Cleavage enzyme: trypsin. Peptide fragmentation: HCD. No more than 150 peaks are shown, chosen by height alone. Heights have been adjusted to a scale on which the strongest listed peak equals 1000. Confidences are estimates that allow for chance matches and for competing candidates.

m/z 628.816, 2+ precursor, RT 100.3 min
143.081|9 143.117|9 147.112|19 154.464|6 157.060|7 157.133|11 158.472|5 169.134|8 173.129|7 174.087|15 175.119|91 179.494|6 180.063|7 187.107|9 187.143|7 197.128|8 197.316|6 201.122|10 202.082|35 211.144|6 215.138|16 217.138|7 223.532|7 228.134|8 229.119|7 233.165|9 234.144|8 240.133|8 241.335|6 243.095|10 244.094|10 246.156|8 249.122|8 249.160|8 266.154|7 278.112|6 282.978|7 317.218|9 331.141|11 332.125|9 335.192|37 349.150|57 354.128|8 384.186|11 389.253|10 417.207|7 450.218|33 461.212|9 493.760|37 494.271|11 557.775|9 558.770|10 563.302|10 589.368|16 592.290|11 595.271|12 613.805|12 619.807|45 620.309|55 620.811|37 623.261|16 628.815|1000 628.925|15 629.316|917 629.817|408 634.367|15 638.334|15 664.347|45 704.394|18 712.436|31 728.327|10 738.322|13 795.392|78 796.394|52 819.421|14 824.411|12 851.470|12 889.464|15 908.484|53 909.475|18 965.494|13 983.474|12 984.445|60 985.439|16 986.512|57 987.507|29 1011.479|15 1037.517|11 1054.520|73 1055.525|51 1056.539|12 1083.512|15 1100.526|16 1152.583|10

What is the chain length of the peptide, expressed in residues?
Residue count: 11.

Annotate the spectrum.
147.11 is y1 +K, 234.14 is y2 +S, 335.19 is y3 +T, 450.22 is y4 +D, 563.30 is y5 +I, 664.35 is y6 +T, 795.39 is y7 +M, 908.48 is y8 +I, 202.08 is b2 +NS, 349.15 is b3 +F, 331.14 is b3-18, 332.13 is b3-17, 174.09 is a2, 619.81 is p-18^2, 628.82 is p^2, 620.31 is p-18^2 iso1, 620.81 is p-18^2 iso2, 629.32 is p^2 iso1, 629.82 is p^2 iso2, 796.39 is y7 iso1

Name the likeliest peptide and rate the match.
#1 NSFIMTIDTSK [99%]

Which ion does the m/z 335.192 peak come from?
The identity of the m/z 335.192 peak is y3: the last 3 residues (TSK), charge 1+.